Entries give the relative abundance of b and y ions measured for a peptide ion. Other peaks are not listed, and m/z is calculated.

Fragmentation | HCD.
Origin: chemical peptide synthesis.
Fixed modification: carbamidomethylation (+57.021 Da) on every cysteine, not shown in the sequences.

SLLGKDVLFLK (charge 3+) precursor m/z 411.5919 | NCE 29
147.113, 26 <y1>
201.123, 30 <b2>
204.136, 1 <y3++>
260.197, 19 <y2>
260.678, 1 <y4++>
314.207, 1 <b3>
357.213, 1 <b7++>
407.265, 25 <y3>
431.773, 17 <y7++>
460.284, 53 <y8++>
499.324, 2 <b5>
516.826, 100 <y9++>
520.349, 18 <y4>
573.368, 5 <y10++>
614.351, 8 <b6>
619.418, 12 <y5>
713.419, 8 <b7>
734.445, 42 <y6>
826.503, 1 <b8>
862.540, 6 <y7>
919.561, 25 <y8>
973.572, 1 <b9>

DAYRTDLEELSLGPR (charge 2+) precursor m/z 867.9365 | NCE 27
175.119, 3 <y1>
187.071, 1 <b2>
272.172, 3 <y2>
329.193, 4 <y3>
350.135, 1 <b3>
442.277, 2 <y4>
506.236, 5 <b4>
529.309, 3 <y5>
607.283, 2 <b5>
642.393, 12 <y6>
647.302, 2 <b11++>
693.373, 1 <y12++>
722.310, 22 <b6>
771.436, 8 <y7>
774.904, 3 <y13++>
810.423, 100 <y14++>
900.479, 5 <y8>
964.437, 6 <b8>
1013.563, 18 <y9>
1093.480, 7 <b9>
1128.589, 4 <y10>
1206.564, 2 <b10>
1229.637, 6 <y11>
1293.596, 1 <b11>
1406.680, 1 <b12>

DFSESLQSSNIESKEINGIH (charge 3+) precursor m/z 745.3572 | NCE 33
156.077, 100 <y1>
263.103, 24 <b2>
269.161, 5 <y2>
326.182, 7 <y3>
350.135, 9 <b3>
440.225, 10 <y4>
449.243, 2 <y8++>
479.177, 2 <b4>
513.764, 2 <y9++>
553.309, 6 <y5>
566.209, 1 <b5>
570.306, 2 <y10++>
627.328, 1 <y11++>
670.844, 4 <y12++>
682.352, 7 <y6>
714.360, 16 <y13++>
778.389, 8 <y14++>
810.447, 3 <y7>
834.931, 4 <y15++>
878.447, 7 <y16++>
897.479, 9 <y8>
986.485, 4 <y18++>
1026.521, 8 <y9>
1139.605, 3 <y10>
1253.648, 1 <y11>
1340.680, 2 <y12>
1427.713, 2 <y13>

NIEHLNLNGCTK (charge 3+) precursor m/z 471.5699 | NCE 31
147.113, 23 <y1>
228.134, 17 <b2>
233.110, 4 <y4++>
248.160, 28 <y2>
290.131, 2 <y5++>
346.673, 2 <y6++>
357.177, 3 <b3>
361.185, 2 <b6++>
408.191, 15 <y3>
465.213, 100 <y4>
494.236, 19 <b4>
503.259, 3 <b9++>
528.766, 27 <y9++>
579.255, 88 <y5>
593.288, 21 <y10++>
607.320, 16 <b5>
649.830, 12 <y11++>
692.340, 25 <y6>
721.363, 21 <b6>
806.383, 39 <y7>
834.447, 4 <b7>
919.467, 35 <y8>

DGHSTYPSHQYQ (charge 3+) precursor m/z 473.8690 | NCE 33
147.076, 100 <y1>
173.056, 1 <b2>
249.601, 2 <b5++>
310.115, 45 <b3>
331.132, 1 <b6++>
380.175, 26 <y6++>
397.147, 23 <b4>
438.198, 7 <y3>
461.706, 1 <y7++>
491.704, 35 <b9++>
498.194, 51 <b5>
555.734, 67 <b10++>
575.257, 9 <y4>
661.258, 28 <b6>
662.289, 16 <y5>
758.310, 1 <b7>
759.342, 30 <y6>
845.342, 7 <b8>
982.401, 7 <b9>